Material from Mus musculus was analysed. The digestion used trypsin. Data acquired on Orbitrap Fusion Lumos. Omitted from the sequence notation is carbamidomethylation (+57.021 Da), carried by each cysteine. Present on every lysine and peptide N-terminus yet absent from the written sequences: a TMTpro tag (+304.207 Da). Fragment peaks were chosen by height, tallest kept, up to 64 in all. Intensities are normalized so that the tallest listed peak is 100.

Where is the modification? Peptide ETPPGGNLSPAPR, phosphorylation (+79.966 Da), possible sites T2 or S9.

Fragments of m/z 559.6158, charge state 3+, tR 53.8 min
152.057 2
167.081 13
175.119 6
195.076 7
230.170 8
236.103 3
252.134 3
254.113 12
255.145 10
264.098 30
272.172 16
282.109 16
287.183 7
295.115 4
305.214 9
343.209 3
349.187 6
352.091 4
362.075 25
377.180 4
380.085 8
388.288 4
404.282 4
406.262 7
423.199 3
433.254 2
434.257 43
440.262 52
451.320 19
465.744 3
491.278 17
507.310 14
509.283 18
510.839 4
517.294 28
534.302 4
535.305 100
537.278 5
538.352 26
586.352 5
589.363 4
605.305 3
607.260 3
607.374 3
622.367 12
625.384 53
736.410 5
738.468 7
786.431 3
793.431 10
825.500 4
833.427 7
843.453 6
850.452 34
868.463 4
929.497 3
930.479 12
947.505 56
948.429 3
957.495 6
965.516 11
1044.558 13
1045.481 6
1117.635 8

The site turns out to be S9: ETPPGGNLS[+79.9663]PAPR. Fits S9, not T2: b_2+ at 535.305, b_6+ at 843.453 and b_7+ at 957.495.

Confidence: 99%
Fragment matches: 175.12 -> y_1+, 252.13 -> internal PPG, 255.15 -> y_2-NH3+, 272.17 -> y_2+, 305.21 -> tag ion, 343.21 -> y_3+, 406.26 -> a_1+, 423.20 -> internal PPGGN, 434.26 -> b_1+, 440.26 -> y_4+, 507.31 -> a_2+, 509.28 -> y_5-H3PO4+, 517.29 -> b_2-H2O+, 535.31 -> b_2+, 607.26 -> y_5+, 622.37 -> y_6-H3PO4+, 736.41 -> y_7-H3PO4+, 786.43 -> b_5+, 793.43 -> y_8-H3PO4+, 843.45 -> b_6+, 850.45 -> y_9-H3PO4+, 929.50 -> a_7+, 947.51 -> y_10-H3PO4+, 948.43 -> y_9+, 957.50 -> b_7+, 1044.56 -> y_11-H3PO4+, 1045.48 -> y_10+